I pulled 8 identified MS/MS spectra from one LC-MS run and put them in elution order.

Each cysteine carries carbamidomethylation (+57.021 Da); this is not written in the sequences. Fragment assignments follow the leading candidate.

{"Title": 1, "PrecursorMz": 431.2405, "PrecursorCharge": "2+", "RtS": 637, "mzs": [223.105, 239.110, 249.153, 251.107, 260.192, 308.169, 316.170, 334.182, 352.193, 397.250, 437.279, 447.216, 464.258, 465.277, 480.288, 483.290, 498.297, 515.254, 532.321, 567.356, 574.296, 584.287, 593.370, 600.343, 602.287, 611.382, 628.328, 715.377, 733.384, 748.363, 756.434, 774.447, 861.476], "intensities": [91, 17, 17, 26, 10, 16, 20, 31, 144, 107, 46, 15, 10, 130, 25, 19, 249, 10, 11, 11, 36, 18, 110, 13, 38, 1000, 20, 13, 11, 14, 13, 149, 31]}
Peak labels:
- a2, 223.105
- int. TH, 239.110
- b2, 251.107
- y2, 260.192
- int. LTH-H2O, 334.182
- int. LTH, 352.193
- y3, 397.250
- b4-H2O, 447.216
- int. LTHL, 465.277
- y4-H2O, 480.288
- y4, 498.297
- int. YLTH, 515.254
- a5, 574.296
- b5-H2O, 584.287
- y5-H2O, 593.370
- b5, 602.287
- y5, 611.382
- b6, 715.377
- y6-H2O, 756.434
- y6, 774.447
- precursor, 861.476
Top candidate: SYLTHLK
How sure: 99%

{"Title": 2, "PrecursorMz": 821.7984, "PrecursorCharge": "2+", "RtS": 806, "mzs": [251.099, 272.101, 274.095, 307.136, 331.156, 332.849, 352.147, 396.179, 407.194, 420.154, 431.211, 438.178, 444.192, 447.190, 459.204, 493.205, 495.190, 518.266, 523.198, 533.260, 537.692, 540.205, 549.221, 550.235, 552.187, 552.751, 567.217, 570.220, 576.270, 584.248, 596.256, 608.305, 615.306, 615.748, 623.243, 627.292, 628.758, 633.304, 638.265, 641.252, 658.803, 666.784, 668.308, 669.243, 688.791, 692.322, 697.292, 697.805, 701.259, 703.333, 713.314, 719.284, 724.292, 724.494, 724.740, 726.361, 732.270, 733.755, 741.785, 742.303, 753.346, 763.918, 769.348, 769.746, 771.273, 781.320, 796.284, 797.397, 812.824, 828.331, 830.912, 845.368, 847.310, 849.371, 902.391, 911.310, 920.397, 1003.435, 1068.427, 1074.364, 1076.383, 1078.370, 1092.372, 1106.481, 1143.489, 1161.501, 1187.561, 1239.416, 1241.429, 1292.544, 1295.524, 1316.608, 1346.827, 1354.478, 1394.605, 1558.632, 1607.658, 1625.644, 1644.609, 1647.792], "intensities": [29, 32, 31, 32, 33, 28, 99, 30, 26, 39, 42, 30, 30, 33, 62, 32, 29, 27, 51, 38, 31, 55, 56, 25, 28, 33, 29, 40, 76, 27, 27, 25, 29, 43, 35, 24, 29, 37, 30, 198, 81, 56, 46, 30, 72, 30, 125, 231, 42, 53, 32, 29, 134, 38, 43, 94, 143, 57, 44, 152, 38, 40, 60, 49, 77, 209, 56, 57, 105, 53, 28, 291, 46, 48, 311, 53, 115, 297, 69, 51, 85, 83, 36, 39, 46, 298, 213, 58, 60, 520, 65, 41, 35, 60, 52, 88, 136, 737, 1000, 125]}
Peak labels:
- b2-NH3, 272.101
- y2, 307.136
- y3, 438.178
- b8++, 537.692
- y4-NH3, 552.187
- b4, 567.217
- y5, 732.270
- y11++, 741.785
- b6, 796.284
- y6, 847.310
- b7, 911.310
- b8, 1074.364
- y8, 1076.383
- y9, 1239.416
- y10, 1354.478
Top candidate: CKDYNDDYMMCK
How sure: 90%

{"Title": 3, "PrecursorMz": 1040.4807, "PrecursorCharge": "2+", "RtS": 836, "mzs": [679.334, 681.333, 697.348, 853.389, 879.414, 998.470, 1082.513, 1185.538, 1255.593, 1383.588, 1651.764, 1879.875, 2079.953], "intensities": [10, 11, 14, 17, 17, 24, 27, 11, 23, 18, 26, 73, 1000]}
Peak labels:
- y6, 679.334
- b7, 697.348
- y8, 853.389
- b9-H2O, 879.414
- b10, 998.470
- y10, 1082.513
- y16-H2O, 1651.764
- y18, 1879.875
- precursor, 2079.953
Top candidate: EAPIQSAEATTQSSSESTQK
How sure: 90%

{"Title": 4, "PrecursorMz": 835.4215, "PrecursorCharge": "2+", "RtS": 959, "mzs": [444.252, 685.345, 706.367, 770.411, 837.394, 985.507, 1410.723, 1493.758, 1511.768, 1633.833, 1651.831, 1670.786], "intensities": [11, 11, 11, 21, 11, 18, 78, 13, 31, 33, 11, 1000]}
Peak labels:
- y4, 444.252
- b8, 685.345
- y8, 770.411
- y10, 985.507
- y15, 1410.723
- y16-H2O, 1493.758
- y16, 1511.768
Top candidate: ASTPASGINTPASAPTAR
How sure: 90%

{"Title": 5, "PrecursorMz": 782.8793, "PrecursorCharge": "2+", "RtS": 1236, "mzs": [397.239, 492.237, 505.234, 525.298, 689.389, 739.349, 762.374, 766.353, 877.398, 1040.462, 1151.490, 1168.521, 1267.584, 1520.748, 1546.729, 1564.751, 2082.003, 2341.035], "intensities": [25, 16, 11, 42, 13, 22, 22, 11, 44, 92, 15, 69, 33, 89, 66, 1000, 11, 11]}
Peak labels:
- b4, 397.239
- y4, 492.237
- b5, 525.298
- y7, 762.374
- y8, 877.398
- y9, 1040.462
- y10-NH3, 1151.490
- y10, 1168.521
- y11, 1267.584
- precursor, 1564.751
Top candidate: SPLVQYDGNVESTR
How sure: 90%

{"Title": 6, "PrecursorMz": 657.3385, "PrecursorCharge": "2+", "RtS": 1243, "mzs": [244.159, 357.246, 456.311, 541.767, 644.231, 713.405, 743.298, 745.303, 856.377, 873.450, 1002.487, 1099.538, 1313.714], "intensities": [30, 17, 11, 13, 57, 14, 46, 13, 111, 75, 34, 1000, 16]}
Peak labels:
- y2, 244.159
- y3, 357.246
- y4, 456.311
- y9-NH3++, 541.767
- int. PECQE, 644.231
- y6, 713.405
- int. PECQEV, 743.298
- y7, 873.450
- y8, 1002.487
- y9, 1099.538
Top candidate: TIPECQEVLPK
How sure: 99%

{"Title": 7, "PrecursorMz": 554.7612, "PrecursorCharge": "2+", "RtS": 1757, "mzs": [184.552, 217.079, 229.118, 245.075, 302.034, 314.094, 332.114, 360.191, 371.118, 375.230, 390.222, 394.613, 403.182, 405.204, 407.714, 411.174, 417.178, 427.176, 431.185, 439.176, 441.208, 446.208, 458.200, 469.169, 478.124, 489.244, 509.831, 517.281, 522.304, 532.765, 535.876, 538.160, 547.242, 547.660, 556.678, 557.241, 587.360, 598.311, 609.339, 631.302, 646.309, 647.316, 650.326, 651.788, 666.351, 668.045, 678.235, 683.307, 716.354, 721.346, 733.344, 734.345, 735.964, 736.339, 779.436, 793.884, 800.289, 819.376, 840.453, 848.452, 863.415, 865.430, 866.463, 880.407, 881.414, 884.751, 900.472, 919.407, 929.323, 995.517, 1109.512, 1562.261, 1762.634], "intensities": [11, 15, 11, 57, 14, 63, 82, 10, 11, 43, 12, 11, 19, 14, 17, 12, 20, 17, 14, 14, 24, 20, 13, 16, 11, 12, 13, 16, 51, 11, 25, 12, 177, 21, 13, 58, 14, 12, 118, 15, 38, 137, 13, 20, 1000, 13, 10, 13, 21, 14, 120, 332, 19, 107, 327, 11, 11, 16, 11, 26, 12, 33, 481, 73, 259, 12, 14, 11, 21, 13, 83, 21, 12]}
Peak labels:
- b2, 229.118
- y5, 547.242
- y6, 646.309
- y7, 733.344
- y8, 880.407
Top candidate: DLFSVDAEGR
How sure: 90%

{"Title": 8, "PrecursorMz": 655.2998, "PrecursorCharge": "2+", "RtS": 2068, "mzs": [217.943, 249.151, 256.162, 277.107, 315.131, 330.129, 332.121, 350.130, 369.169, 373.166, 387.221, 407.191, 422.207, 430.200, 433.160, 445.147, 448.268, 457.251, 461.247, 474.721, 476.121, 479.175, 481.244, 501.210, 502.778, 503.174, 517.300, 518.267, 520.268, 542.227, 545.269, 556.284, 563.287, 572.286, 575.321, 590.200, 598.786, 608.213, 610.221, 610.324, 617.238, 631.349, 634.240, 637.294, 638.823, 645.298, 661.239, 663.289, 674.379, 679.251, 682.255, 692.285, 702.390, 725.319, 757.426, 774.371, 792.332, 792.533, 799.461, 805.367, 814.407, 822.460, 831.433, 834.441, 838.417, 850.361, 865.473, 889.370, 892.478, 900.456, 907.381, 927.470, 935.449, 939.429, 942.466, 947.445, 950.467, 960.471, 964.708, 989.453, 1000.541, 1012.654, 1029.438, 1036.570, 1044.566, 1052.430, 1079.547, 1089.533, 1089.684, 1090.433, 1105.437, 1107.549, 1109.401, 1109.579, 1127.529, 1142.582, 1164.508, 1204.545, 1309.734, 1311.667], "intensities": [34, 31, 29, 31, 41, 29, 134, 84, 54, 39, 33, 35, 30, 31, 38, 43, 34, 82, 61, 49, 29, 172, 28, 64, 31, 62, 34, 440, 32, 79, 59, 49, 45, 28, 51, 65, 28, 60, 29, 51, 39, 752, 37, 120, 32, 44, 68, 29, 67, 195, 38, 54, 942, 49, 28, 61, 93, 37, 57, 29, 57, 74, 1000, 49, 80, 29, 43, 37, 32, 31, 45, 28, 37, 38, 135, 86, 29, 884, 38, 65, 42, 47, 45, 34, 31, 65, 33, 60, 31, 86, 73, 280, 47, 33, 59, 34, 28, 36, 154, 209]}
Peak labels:
- int. EEA, 330.129
- b3-H2O, 332.121
- b3, 350.130
- y4, 461.247
- b4, 479.175
- y5, 518.267
- y10-H2O++, 545.269
- b5-H2O, 590.200
- b5, 608.213
- y6, 631.349
- b6-H2O, 661.239
- b6, 679.251
- y7, 702.390
- b7, 792.332
- y8-NH3, 814.407
- y8, 831.433
- y9-H2O, 942.466
- y9, 960.471
- y10-H2O, 1089.533
- y10, 1107.549
Top candidate: DSFEEALGGWAK
How sure: 99%

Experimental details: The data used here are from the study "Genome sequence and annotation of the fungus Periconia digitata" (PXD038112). Taxonomy: Periconia digitata. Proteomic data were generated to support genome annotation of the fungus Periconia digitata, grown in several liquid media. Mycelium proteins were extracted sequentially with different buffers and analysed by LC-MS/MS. Sample conditions: strain: Y3 (CNCM I-4278); material: mycelium. The protease here was trypsin. The instrument in this experiment was timsTOF Pro.